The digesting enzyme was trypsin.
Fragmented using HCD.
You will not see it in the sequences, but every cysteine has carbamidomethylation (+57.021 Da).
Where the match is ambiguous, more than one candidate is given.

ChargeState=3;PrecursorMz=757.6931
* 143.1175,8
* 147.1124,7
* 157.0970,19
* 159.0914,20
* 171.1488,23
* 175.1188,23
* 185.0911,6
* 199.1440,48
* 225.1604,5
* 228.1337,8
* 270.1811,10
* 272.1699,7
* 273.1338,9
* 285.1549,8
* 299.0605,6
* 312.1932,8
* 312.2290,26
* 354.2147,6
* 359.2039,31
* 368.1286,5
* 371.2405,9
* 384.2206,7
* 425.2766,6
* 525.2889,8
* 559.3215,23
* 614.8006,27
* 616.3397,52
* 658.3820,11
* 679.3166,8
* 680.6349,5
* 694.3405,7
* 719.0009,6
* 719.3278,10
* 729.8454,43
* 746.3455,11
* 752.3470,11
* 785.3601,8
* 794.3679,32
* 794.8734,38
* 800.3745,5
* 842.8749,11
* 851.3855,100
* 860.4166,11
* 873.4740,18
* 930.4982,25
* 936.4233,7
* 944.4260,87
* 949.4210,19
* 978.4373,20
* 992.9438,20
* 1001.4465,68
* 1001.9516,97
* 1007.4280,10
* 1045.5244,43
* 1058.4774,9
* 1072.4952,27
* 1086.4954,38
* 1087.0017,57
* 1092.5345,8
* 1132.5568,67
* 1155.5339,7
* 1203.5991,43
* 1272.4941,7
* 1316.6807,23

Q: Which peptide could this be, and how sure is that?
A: VGLNWNETERPDEDGSTPVR (99%)

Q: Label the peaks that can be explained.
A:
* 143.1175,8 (unknown)
* 147.1124,7 (unknown)
* 157.0970,19 (b2)
* 159.0914,20 (imm W)
* 171.1488,23 (unknown)
* 175.1188,23 (y1)
* 185.0911,6 (unknown)
* 199.1440,48 (unknown)
* 225.1604,5 (unknown)
* 228.1337,8 (y4-17^2)
* 270.1811,10 (b3)
* 272.1699,7 (unknown)
* 273.1338,9 (unknown)
* 285.1549,8 (internal GLN)
* 299.0605,6 (unknown)
* 312.1932,8 (unknown)
* 312.2290,26 (unknown)
* 354.2147,6 (y3-17)
* 359.2039,31 (unknown)
* 368.1286,5 (unknown)
* 371.2405,9 (y3)
* 384.2206,7 (b4)
* 425.2766,6 (unknown)
* 525.2889,8 (unknown)
* 559.3215,23 (y5)
* 614.8006,27 (y11^2)
* 616.3397,52 (y6)
* 658.3820,11 (unknown)
* 679.3166,8 (y12^2)
* 680.6349,5 (unknown)
* 694.3405,7 (unknown)
* 719.0009,6 (unknown)
* 719.3278,10 (unknown)
* 729.8454,43 (y13^2)
* 746.3455,11 (unknown)
* 752.3470,11 (unknown)
* 785.3601,8 (y14-18^2)
* 794.3679,32 (y14^2)
* 794.8734,38 (y14^2 iso1)
* 800.3745,5 (unknown)
* 842.8749,11 (y15-17^2)
* 851.3855,100 (y15^2)
* 860.4166,11 (y8)
* 873.4740,18 (unknown)
* 930.4982,25 (unknown)
* 936.4233,7 (unknown)
* 944.4260,87 (y16^2)
* 949.4210,19 (unknown)
* 978.4373,20 (unknown)
* 992.9438,20 (y17-17^2)
* 1001.4465,68 (y17^2)
* 1001.9516,97 (y17^2 iso1)
* 1007.4280,10 (unknown)
* 1045.5244,43 (unknown)
* 1058.4774,9 (unknown)
* 1072.4952,27 (y10)
* 1086.4954,38 (y19^2)
* 1087.0017,57 (y19^2 iso1)
* 1092.5345,8 (unknown)
* 1132.5568,67 (unknown)
* 1155.5339,7 (unknown)
* 1203.5991,43 (unknown)
* 1272.4941,7 (unknown)
* 1316.6807,23 (unknown)

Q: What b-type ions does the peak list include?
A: b2, b3 and b4.

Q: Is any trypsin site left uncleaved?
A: Count: 0.

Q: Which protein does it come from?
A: Pyroglutamyl-peptidase I (pcp, Q6MPH5, Bdellovibrio bacteriovorus), residues 84 to 103.

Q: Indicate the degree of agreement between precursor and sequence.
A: Expected m/z 757.6927; deviation +0.5 ppm.